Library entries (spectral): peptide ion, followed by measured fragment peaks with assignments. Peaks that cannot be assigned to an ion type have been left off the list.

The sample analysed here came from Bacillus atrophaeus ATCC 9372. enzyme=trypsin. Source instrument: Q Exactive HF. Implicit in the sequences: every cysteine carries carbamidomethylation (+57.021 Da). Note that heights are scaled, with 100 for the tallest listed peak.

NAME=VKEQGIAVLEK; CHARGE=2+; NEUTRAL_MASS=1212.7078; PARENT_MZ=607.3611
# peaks
[84.0811,15] (immonium K-17)
[86.0969,22] (immonium L/I)
[102.0551,2] (immonium E)
[129.1021,100] (y1-18)
[130.0861,6] (y1-17)
[147.1124,16] (y1)
[171.1133,2] (GI internal)
[211.1431,3] (b2-17)
[228.1703,18] (b2)
[243.1334,2] (LE internal)
[258.1438,10] (y2-18)
[276.1553,8] (y2)
[339.2020,3] (b3-18)
[341.2167,2] (GIAV internal)
[357.2158,9] (b3)
[389.2385,9] (y3)
[488.3097,6] (y4)
[549.3112,2] (y10-17(2+))
[557.8255,32] (y10(2+))
[559.3449,6] (y5)
[598.8506,2] (precursor-17(2+))
[672.4250,2] (y6)
[726.4084,4] (b7)
[729.4476,16] (y7)
[825.4741,8] (b8)
[839.4916,5] (y8-18)
[840.4791,10] (y8-17)
[857.5092,10] (y8)
[938.5668,2] (b9)
[968.5319,7] (y9-18)
[986.5502,41] (y9)
[1114.6501,2] (y10)
Assignment confidence: 99%

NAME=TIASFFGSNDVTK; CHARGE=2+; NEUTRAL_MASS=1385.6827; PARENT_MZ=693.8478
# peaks
[120.0808,15] (immonium F)
[129.1021,18] (y1-18)
[130.0863,4] (y1-17)
[147.1123,8] (y1)
[157.1335,3] (IA-28 internal)
[159.0761,2] (AS internal)
[185.1281,5] (IA internal)
[187.1436,100] (a2)
[201.1222,3] (VT internal)
[207.1131,3] (SF-28 internal)
[215.1383,46] (b2)
[235.1064,3] (SF internal)
[248.1587,5] (y2)
[268.1619,2] (b3-18)
[286.1747,9] (b3)
[288.1325,5] (ASF-18 internal)
[306.1427,2] (ASF internal)
[347.2263,6] (y3)
[355.1974,7] (b4-18)
[373.2100,3] (b4)
[502.2636,3] (b5-18)
[576.3004,4] (y5)
[663.3270,9] (y6)
[720.3497,29] (y7)
[849.3983,3] (y8-18)
[867.4182,30] (y8)
[1014.4842,10] (y9)
[1101.5153,20] (y10)
[1154.5472,2] (y11-18)
[1172.5546,34] (y11)
Assignment confidence: 99%

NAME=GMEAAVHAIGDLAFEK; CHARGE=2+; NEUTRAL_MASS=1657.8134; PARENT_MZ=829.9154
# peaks
[120.0806,53] (immonium F)
[129.1024,100] (y1-18)
[130.0867,75] (y1-17)
[147.1129,62] (y1)
[389.1414,34] (b4)
[423.2237,48] (y3)
[550.7886,61] (y10(2+))
[607.3522,38] (y5)
[696.3146,41] (b7)
[767.3506,43] (b8)
[779.3859,52] (y7)
[963.5070,50] (y9)
[1052.4775,51] (b11)
[1100.5619,71] (y10)
Assignment confidence: 99%